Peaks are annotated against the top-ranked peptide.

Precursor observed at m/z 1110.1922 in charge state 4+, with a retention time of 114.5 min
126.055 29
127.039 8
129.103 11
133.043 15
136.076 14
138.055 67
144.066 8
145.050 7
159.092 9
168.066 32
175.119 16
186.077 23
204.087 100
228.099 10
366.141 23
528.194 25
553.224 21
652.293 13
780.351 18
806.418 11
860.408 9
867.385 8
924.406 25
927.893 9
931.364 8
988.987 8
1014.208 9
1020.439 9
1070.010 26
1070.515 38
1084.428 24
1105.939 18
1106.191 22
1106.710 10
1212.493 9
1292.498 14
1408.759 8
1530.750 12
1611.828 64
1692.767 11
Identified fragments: 924.406 = y9; 1084.428 = y10; 1106.191 = precursor-NH3 4+ isotope; 553.224 = y4; 1105.939 = precursor-NH3 4+; 780.351 = y7; 175.119 = y1; 133.043 = immonium C(cam); 136.076 = immonium Y; 1292.498 = b22 2+; 652.293 = y5; 1212.493 = y11; 1020.439 = y10-CH4SO; 860.408 = y9-CH4SO; 927.893 = y17 2+; 867.385 = y8; 931.364 = b16 2+
Candidates, best first:
  GEC[Carbamidomethyl]ELDSQC[Carbamidomethyl]SDHLAC[Carbamidomethyl]VGYQC[Carbamidomethyl]VDPC[Carbamidomethyl]LGNTQC[Carbamidomethyl]GSGAVC[Carbamidomethyl]M[Oxidation]AR, 0.90
Chemical formula: C172H273N55O67S8 | Theoretical neutral mass: 4436.7412 Da | Explained intensity: 31% | Cleavages seen: 10 of 38 | Source protein: Bm8 interacting protein 2d-4 (100500751, D5MTP5) | Taxon: Bombyx mori | Stretches of unproven order: G1-V16, G17-D22, P23-T28, G33-A34, C36-A38

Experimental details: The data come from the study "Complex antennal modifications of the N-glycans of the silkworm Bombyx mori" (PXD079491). Sample organism: Bombyx mori. enzyme=trypsin. Note that the data were acquired on Q Exactive HF with HCD fragmentation.